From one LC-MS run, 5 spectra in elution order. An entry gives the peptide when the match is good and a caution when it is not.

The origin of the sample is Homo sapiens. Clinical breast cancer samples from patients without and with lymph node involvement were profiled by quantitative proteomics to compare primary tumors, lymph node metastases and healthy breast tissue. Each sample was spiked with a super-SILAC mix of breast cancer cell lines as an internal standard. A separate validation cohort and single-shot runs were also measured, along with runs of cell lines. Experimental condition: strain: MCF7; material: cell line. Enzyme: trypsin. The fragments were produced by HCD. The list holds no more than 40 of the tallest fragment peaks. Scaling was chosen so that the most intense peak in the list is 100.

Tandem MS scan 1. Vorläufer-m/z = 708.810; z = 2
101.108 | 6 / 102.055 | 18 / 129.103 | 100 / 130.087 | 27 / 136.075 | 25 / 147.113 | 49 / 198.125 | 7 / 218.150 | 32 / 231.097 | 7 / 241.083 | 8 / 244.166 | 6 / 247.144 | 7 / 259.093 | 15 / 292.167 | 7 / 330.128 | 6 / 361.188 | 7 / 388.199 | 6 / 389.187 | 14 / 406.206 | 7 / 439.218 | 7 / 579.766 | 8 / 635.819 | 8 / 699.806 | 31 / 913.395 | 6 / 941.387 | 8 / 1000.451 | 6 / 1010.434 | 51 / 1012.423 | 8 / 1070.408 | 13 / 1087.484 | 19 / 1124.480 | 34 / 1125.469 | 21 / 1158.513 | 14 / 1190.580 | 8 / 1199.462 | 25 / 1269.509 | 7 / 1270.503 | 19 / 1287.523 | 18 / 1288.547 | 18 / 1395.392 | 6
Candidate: KYNPSEEEYEK at M+1 (0.80); KYN(deam)PSEEEYEK (0.10)
Labelled peaks (best match): a1 = 101.11, E immonium = 102.06, y1-H2O = 129.10, y1-NH3 = 130.09, Y immonium = 136.08, y1 = 147.11, int EE-CO = 231.10, int EE-H2O = 241.08, int EE = 259.09, b2 = 292.17, b3-H2O = 388.20, b3-NH3 = 389.19, b3 = 406.21, y3 = 439.22, prec-NH3 2+ = 699.81, y7 = 913.40, y8 = 1010.43, y9 = 1124.48, b10 = 1269.51, y10-NH3 = 1270.50, y10 = 1287.52

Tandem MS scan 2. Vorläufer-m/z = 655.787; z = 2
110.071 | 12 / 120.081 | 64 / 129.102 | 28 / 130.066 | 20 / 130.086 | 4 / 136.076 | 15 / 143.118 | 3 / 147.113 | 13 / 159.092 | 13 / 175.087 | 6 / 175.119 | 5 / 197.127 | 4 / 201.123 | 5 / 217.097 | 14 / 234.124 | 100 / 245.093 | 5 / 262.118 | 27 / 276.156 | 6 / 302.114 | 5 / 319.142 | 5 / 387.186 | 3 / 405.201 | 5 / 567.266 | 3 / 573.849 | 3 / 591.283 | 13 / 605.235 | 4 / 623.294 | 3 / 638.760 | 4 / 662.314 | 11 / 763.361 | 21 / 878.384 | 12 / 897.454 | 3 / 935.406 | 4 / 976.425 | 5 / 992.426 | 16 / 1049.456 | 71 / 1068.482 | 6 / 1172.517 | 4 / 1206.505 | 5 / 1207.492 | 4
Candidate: NFGGGN(deam)TAWEEK (0.99)
Modified residues: deamidation on N6 | Matched intensity: 77%
Labelled peaks: F immonium = 120.08, y1-H2O = 129.10, y1-NH3 = 130.09, y1 = 147.11, W immonium = 159.09, a2 = 234.12, b2-NH3 = 245.09, b2 = 262.12, y2 = 276.16, b3-NH3 = 302.11, b3 = 319.14, y3-H2O = 387.19, y3 = 405.20, y4 = 591.28, y5 = 662.31, y6 = 763.36, y7 = 878.38, y8 = 935.41, y9 = 992.43, y10 = 1049.46

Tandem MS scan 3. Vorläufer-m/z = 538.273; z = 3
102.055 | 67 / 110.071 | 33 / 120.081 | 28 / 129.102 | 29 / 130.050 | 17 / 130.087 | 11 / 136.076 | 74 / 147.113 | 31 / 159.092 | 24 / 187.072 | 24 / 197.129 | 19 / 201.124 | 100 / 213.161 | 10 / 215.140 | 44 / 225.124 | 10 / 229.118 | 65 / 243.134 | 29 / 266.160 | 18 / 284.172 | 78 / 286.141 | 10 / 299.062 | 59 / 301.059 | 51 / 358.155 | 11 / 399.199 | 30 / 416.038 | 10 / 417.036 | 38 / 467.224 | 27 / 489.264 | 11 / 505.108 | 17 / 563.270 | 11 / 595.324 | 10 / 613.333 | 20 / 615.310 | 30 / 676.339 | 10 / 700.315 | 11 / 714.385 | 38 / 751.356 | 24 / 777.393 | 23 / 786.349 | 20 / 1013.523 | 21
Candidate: VEELEGEITTLN(deam)HK (0.99)
Modified residues: deamidation on N12 | Matched intensity: 63%
Labelled peaks: E immonium = 102.06, H immonium = 110.07, y1-H2O = 129.10, y1-NH3 = 130.09, y1 = 147.11, int EG = 187.07, int IT-H2O = 197.13, a2 = 201.12, int IT = 215.14, int EL-H2O = 225.12, b2 = 229.12, int EL = 243.13, y2-H2O = 266.16, y2 = 284.17, b3 = 358.16, y3 = 399.20, int TLN(deam)H = 467.22, y10-NH3 2+ = 563.27, y5-H2O = 595.32, y5 = 613.33, y6 = 714.39, b7 = 786.35, y9 = 1013.52

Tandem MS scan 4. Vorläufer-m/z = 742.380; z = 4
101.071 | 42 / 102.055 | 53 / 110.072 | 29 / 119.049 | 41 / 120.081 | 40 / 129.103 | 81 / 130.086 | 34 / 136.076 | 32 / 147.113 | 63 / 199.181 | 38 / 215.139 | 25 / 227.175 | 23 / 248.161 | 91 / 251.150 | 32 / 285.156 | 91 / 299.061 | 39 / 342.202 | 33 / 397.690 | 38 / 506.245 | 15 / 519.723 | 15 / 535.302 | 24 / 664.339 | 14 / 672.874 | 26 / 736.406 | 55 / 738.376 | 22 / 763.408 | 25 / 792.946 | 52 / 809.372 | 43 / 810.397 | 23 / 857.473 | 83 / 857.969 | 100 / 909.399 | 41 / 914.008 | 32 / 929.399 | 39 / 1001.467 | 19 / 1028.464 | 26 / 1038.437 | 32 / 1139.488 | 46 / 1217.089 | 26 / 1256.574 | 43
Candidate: VGQLHEVLVRPDQLELTEDC(cam)KEETK at M+1 (0.90)
Modified residues: carbamidomethylation on C20 | Matched intensity: 70%
Labelled peaks: Q immonium = 101.07, E immonium = 102.06, H immonium = 110.07, a2 = 129.10, y1-NH3 = 130.09, y1 = 147.11, int LT = 215.14, y2 = 248.16, int LH = 251.15, b3 = 285.16, int EVL = 342.20, y6 2+ = 397.69, y4 = 506.25, y8 2+ = 519.72, b5 = 535.30, b6 = 664.34, b13 2+ = 736.41, b7 = 763.41, b14 2+ = 792.95, b15 2+ = 857.47, b15 2+ isotope = 857.97, y7 = 909.40, b16 2+ = 914.01, y8 = 1038.44, y9 = 1139.49

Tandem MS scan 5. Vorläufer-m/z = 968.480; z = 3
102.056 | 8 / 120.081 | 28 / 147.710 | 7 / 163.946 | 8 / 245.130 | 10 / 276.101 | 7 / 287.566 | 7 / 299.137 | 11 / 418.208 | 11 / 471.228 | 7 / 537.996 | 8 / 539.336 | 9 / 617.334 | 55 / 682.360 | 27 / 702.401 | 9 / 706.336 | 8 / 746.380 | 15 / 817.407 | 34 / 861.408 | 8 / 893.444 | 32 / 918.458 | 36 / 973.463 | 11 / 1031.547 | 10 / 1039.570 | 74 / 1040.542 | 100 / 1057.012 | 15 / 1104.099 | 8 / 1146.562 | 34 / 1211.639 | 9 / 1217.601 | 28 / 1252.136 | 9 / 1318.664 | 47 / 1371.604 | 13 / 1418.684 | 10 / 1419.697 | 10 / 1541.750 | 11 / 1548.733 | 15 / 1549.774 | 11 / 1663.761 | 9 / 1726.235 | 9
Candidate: GETHQGIGLFPSN(deam)FVTADLTAEPEMIK (0.45); GETHQGIGLFPSNFVTADLTAEPEMIK at M+1 (0.45)
Labelled peaks (best match): E immonium = 102.06, F immonium = 120.08, int MI = 245.13, int PEMI = 471.23, y5 = 617.33, y6 = 746.38, y7 = 817.41, b9 = 893.44, y8 = 918.46, y9 = 1031.55, y10 = 1146.56, y11 = 1217.60, y12 = 1318.66